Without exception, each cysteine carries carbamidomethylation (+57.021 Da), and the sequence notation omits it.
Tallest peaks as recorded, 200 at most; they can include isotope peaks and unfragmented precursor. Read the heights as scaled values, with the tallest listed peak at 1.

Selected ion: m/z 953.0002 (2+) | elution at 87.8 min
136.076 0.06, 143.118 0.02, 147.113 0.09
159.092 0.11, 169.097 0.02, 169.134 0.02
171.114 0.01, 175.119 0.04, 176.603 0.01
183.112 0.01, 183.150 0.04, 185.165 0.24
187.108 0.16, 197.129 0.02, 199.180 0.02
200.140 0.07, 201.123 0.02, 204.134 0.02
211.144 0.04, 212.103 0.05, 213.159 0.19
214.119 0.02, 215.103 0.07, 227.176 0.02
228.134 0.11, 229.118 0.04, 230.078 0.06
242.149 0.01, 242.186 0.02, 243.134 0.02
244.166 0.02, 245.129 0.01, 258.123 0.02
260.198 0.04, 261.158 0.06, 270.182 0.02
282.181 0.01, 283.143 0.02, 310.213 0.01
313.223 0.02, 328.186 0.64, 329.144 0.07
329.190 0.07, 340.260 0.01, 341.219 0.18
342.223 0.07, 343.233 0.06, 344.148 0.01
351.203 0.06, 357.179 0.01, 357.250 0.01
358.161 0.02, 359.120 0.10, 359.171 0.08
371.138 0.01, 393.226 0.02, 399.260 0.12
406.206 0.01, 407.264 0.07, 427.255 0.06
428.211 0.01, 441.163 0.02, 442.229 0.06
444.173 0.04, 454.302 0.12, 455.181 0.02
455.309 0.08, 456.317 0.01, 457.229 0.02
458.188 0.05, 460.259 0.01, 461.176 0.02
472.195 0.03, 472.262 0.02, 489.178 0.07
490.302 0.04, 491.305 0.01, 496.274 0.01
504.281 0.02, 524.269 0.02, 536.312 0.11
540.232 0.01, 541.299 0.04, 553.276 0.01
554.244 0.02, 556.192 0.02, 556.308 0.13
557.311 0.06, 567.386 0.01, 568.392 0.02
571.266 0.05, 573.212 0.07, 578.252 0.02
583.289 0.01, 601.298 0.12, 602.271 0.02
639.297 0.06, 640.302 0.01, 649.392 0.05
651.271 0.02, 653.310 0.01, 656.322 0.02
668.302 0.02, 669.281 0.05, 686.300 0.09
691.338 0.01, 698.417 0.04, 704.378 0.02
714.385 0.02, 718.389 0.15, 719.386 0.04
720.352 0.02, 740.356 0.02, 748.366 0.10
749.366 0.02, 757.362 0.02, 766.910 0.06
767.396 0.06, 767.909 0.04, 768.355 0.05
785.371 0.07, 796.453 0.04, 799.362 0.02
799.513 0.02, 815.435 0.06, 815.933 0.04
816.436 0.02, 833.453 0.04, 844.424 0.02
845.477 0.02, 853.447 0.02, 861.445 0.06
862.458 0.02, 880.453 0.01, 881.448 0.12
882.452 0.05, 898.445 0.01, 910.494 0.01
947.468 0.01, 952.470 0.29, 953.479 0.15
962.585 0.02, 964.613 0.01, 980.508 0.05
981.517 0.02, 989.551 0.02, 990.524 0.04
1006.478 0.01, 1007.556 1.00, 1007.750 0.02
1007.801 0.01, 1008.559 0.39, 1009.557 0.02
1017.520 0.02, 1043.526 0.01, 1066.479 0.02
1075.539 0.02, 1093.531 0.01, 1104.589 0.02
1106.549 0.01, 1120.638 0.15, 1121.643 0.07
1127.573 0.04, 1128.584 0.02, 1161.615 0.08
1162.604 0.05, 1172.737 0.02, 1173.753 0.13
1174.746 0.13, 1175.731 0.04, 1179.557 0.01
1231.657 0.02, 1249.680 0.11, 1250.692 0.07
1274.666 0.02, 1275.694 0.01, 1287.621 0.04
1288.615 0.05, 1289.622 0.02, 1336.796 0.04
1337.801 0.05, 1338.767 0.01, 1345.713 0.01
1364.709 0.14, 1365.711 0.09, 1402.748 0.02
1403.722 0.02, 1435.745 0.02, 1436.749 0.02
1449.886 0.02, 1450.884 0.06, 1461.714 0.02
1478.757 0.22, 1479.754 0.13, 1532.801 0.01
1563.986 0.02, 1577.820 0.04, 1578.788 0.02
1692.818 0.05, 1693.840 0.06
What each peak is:
y1: 147.113
int IP-CO: 183.150
a2: 185.165
int DV-CO: 187.108
int LD-CO: 201.123
int IP: 211.144
int PN: 212.103
b2: 213.159
int VN: 214.119
int DV: 215.103
int LD: 229.118
int ND: 230.078
y2-H2O: 242.186
int EI: 243.134
y2: 260.198
int FL: 261.158
b3: 328.186
int DVN: 329.144
b3 M+1: 329.190
int DEI: 358.161
int NDE: 359.120
int PNF: 359.171
a4: 399.260
y3: 407.264
b4: 427.255
int LDVN: 442.229
int DVND: 444.173
int VNDE: 458.188
y8 2+: 504.281
b5-NH3: 524.269
y4: 536.312
b5: 541.299
int PNFLE: 601.298
b6-NH3: 639.297
b6-NH3 M+1: 640.302
y5: 649.392
b6: 656.322
int PNFLEF: 748.366
int PNFLEF M+1: 749.366
b7: 785.371
y6: 796.453
b8: 898.445
y7: 910.494
y8-H2O: 989.551
y8-NH3: 990.524
y8: 1007.556
y8 M+1: 1008.559
y8 M+2: 1009.557
y9: 1120.638
y9 M+1: 1121.643
y10: 1249.680
y10 M+1: 1250.692
y11: 1364.709
y11 M+1: 1365.711
y12-NH3: 1461.714
y12: 1478.757
y12 M+1: 1479.754
y13: 1577.820
Proposed peptides:
- VLDVNDEIPNFLEFLK - firm
Mods: none | Calculated monoisotopic mass: 1903.9931 Da | Error: -3.8 ppm | Explained intensity: 52% | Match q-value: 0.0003 | Source protein: DE-cadherin (PSYICH_LOCUS4514, A0A9P0GA18) | Taxon: Psylliodes chrysocephalus | Observed mass: 1903.986 Da
Probably mixed in: NLLILYPLPINLAPLPK [z=2] - b2 228.134, y2 244.166, b3 341.219, y3 357.250, b4 454.302, b5 567.386, y11 1172.737

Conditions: Species: Psylliodes chrysocephalus. Sample conditions: material: whole body, adult females (pool of 4). Enzyme: trypsin. Instrument and fragmentation method: Q Exactive, HCD.